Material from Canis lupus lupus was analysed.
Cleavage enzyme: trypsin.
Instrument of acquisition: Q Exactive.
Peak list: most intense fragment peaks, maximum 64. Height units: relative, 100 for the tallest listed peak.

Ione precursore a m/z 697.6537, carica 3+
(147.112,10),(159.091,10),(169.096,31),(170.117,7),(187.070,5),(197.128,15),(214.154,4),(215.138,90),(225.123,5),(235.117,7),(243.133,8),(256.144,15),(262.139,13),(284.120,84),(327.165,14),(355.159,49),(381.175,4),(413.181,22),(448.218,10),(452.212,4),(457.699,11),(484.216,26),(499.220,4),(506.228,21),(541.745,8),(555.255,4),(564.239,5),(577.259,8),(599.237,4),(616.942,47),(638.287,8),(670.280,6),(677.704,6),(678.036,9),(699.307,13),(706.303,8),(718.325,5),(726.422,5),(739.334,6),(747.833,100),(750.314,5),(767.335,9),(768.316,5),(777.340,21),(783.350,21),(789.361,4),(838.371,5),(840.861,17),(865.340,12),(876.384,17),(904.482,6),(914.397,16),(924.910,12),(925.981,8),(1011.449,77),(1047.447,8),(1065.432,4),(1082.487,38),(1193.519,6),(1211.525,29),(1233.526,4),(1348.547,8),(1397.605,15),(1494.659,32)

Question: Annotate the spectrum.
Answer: y_1 147.112, immonium W 159.091, int. PA 169.096, int. AD 187.070, a_2 215.138, b_2-H2O 225.123, int. PH 235.117, b_2 243.133, y_2 262.139, int. PAD 284.120, int. PADA 355.159, int. PWE 413.181, y_3 448.218, int. PADAP 452.212, y_7²⁺ 457.699, int. APWE 484.216, y_8²⁺ 506.228, y_9²⁺ 541.745, int. PHAEE 564.239, y_4 577.259, y_16³⁺ 616.942, int. PADAPW 638.287, y_11²⁺ 699.307, y_5 706.303, int. PWEAPH 718.325, y_12²⁺ 747.833, int. PHAEEW 750.314, y_6 777.340, y_13²⁺ 783.350, y_14²⁺ 840.861, y_15²⁺ 876.384, y_7 914.397, y_16²⁺ 924.910, y_8 1011.449, y_9 1082.487, y_10-H2O 1193.519, y_10 1211.525, y_11 1397.605, y_12 1494.659

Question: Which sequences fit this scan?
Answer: EIPADAPWEAPHAEEWDK
Estimated confidence: secure, 99%
Other contenders: none